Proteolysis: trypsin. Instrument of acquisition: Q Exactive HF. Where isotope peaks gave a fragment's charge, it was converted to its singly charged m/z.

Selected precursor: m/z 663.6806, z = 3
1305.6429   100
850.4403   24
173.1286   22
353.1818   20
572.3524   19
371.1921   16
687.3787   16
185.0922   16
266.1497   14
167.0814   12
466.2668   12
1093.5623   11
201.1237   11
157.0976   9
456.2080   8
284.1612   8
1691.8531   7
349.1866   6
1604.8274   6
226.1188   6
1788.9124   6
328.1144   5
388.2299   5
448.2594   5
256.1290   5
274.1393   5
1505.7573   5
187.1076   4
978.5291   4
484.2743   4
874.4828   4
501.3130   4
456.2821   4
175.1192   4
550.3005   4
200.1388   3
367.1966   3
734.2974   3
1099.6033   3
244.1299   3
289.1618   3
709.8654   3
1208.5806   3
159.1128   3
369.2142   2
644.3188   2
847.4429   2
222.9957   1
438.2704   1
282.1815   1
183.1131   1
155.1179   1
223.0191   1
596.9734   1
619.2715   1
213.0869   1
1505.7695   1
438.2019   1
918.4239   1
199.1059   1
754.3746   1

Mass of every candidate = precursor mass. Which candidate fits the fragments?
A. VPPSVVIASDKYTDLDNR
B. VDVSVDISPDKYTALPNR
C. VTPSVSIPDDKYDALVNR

Answer C: VTPSVSIPDDKYDALVNR.

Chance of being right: 99%
Fragment ions:
* 175.1192 = y1
* 289.1618 = y2
* 388.2299 = y3
* 501.3130 = y4
* 572.3524 = y5
* 687.3787 = y6
* 850.4403 = y7
* 978.5291 = y8
* 1093.5623 = y9
* 1208.5806 = y10
* 1305.6429 = y11
* 709.8654 = y12²⁺
* 1505.7573 = y13
* 1604.8274 = y14
* 1691.8531 = y15
* 1788.9124 = y16
* 596.9734 = y16³⁺
* 201.1237 = b2
* 484.2743 = b5
* 644.3188 = y11-H2O²⁺
* 183.1131 = b2-H2O
* 367.1966 = b4-H2O
* 466.2668 = b5-H2O
* 173.1286 = a2
* 456.2821 = a5
* 157.0976 = PS-CO internal
* 159.1128 = SV-CO internal
* 167.0814 = PS-H2O internal
* 185.0922 = PS internal
* 187.1076 = SV internal
* 199.1059 = TP internal
* 213.0869 = PD internal
* 244.1299 = DK internal
* 256.1290 = SVS-H2O internal
* 266.1497 = PSV-H2O internal
* 274.1393 = SVS internal
* 284.1612 = PSV internal
* 328.1144 = PDD internal
* 371.1921 = PSVS internal
* 456.2080 = PDDK internal
* 619.2715 = PDDKY internal
* 734.2974 = PDDKYD internal